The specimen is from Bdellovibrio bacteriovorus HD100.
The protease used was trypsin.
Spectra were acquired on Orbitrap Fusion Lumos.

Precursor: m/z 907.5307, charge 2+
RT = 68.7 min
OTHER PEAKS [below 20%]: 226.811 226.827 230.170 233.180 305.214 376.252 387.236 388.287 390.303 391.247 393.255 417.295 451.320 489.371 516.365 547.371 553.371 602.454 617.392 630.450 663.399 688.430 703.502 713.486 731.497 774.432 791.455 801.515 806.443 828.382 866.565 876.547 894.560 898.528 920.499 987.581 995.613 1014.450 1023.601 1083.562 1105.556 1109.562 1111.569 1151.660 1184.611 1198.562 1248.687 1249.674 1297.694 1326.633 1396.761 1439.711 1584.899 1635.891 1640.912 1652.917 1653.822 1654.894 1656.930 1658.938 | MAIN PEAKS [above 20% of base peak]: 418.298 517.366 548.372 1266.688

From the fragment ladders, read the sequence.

The 2+ precursor ion, m/z 907.5307, has neutral mass 1813.047 Da.

From the C-terminus, the y series, with water plus one proton (19.018) as its origin:
y1 451.320: +432.302 = K(+304.21)
y2 548.372: +97.052 = P
y3 663.399: +115.027 = D
y4 791.455: +128.056 = Q
y5 920.499: +129.044 = E
y6 1083.562: +163.063 = Y
y7 1184.611: +101.049 = T
y8 1297.694: +113.083 = L/I
y9 1396.761: +99.067 = V
What remains between the final y ion and the whole peptide (MH+)? 417.29 = L/I with the terminal +304.21

With a proton (1.007) as the starting point, the b ladder from the N-terminus reads:
b1 418.298: +417.291 = L/I with the terminal +304.21
b2 517.366: +99.068 = V
b3 630.450: +113.084 = L/I
b4 731.497: +101.047 = T
b5 894.560: +163.063 = Y
b6 1023.601: +129.041 = E
b7 1151.660: +128.059 = Q
b8 1266.688: +115.028 = D
What is left from the last b ion to MH+ less water: 529.36 = tentatively K(+304.21) + P, order unknown

The spectrum matches (tmtpro)-IVLTYEQDPK(tmtpro), whose calculated mass is 1813.048 Da. Telling L from I takes more than these masses.

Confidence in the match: 99%
Assignments:
y1: 451.320
y2: 548.372
y3: 663.399
y4: 791.455
y5: 920.499
y6: 1083.562
y7: 1184.611
y8: 1297.694
y9: 1396.761
b1: 418.298
b2: 517.366
b3: 630.450
b4: 731.497
b5: 894.560
b6: 1023.601
b7: 1151.660
b8: 1266.688
y4-NH3: 774.432
b4-H2O: 713.486
b5-H2O: 876.547
b8-H2O: 1248.687
a1: 390.303
a2: 489.371
a3: 602.454
a4: 703.502
a5: 866.565
a6: 995.613
parent-H2O++: 898.528
intact tag: 305.214
Probably co-isolated: (tmtpro)-ALQAIADSYSSTQR [z=2] - b3 617.392, b4 688.430, b5 801.515, y7 828.382, b7 987.581, y9 1014.450, y11 1198.562, y12 1326.633, y13 1439.711